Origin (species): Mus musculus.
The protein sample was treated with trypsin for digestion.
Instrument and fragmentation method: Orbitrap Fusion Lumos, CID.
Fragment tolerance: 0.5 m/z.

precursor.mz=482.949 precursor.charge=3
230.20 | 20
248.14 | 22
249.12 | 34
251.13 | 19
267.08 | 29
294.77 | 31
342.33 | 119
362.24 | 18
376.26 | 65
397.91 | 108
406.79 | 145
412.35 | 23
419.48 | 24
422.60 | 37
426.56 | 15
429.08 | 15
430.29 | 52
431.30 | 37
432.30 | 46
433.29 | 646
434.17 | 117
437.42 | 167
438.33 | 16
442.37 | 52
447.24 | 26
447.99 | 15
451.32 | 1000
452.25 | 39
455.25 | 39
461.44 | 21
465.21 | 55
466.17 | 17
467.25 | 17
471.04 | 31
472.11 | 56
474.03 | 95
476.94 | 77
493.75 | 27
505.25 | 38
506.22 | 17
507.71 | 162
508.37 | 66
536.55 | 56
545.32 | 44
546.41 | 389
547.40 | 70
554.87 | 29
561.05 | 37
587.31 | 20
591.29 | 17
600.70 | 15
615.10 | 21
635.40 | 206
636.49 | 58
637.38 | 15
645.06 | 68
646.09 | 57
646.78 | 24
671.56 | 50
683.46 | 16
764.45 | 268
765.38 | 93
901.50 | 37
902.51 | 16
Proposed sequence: [TMT6plex]-LYEQ[Deamidated]HLGK[TMT6plex] [0.99]
Mods: a TMT 6/10/11-plex tag on the N-terminus, deamidation on Q4 and a TMT 6/10/11-plex tag on K8 | Elemental formula: C61[13C]8H109N13[15N]2O18 | Explained intensity: 65% | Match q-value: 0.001 | Precursor neutral mass: 1445.825 Da | Order not fixed by the main ion series: L1-E3
Identified fragments: y(4)++ at 342.33 | y(1) at 376.26 | y(5)++ at 406.79 | y(2) at 433.29 | y(2) 13C at 434.17 | b(5)++ at 451.32 | b(6)++ at 507.71 | y(3) at 546.41 | y(3) 13C at 547.40 | b(3) at 635.40 | b(3) 13C at 636.49 | y(4) at 683.46 | b(4) at 764.45 | b(4) 13C at 765.38 | b(5) at 901.50 | b(5) 13C at 902.51